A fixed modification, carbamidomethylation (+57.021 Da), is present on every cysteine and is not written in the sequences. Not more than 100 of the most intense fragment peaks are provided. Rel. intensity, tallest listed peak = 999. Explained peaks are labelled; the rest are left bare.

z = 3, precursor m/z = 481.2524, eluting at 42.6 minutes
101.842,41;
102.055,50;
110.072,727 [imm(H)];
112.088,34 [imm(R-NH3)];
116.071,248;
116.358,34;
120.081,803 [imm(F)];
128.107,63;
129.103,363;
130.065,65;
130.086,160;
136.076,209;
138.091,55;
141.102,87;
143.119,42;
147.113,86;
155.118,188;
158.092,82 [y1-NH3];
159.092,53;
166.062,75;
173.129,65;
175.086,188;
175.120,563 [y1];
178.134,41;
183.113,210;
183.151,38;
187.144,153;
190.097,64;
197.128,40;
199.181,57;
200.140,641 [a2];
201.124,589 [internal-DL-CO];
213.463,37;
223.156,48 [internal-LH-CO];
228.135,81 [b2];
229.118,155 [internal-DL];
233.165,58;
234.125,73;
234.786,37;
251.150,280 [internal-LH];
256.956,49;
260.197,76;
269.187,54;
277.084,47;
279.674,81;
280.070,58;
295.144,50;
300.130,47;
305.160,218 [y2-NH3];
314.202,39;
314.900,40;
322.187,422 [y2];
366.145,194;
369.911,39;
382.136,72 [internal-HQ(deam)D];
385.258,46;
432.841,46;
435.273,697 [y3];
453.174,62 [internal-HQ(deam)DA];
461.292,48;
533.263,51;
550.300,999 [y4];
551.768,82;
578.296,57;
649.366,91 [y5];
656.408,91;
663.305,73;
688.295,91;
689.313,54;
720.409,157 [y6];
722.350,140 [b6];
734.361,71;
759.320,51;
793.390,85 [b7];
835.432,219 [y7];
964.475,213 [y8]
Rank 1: NLLHQ(deam)DAVDLFR - 80% or N(deam)LLHQDAVDLFR - 15%
The peaks do not settle the modification site.
Organism: Homo sapiens

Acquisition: Organism(s): Homo sapiens. Sample conditions: material: ejaculated spermatozoa. Proteins were cut into peptides with trypsin. The fragments were produced by HCD.